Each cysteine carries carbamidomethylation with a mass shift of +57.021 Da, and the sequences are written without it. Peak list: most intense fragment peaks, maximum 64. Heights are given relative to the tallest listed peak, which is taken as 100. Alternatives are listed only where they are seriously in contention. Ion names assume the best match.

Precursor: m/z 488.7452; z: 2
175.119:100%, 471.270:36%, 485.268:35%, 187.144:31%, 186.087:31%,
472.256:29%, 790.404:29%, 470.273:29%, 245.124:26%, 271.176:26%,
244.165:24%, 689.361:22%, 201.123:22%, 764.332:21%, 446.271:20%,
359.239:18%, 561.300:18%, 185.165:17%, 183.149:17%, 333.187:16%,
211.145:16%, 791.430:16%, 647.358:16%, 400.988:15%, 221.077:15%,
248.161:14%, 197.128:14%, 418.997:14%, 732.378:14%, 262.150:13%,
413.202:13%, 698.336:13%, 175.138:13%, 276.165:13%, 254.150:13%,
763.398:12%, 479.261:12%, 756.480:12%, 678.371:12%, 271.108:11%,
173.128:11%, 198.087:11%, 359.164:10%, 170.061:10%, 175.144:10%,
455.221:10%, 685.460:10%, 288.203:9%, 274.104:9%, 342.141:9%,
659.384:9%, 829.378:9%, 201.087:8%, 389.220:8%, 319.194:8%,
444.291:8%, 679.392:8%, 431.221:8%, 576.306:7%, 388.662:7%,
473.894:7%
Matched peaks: 175.119 -> y1 | 276.165 -> y2 | 333.187 -> y3 | 446.271 -> y4 | 561.300 -> y5 | 689.361 -> y6 | 790.404 -> y7
Matches: {"WTQDLGTR": "secure"}
Elemental formula: C42H65N13O14 | Calculated monoisotopic mass: 975.4774 Da | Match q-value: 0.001 | Residues whose order the peaks leave open: none

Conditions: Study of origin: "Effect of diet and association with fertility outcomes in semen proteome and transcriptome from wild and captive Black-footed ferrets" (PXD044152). The sample material stems from Mustela nigripes. The sample: material: semen (pooled by diet group); method: C18 nanoLC 60 min, Orbitrap Exploris 480, data-dependent acquisition. Cleaved with trypsin.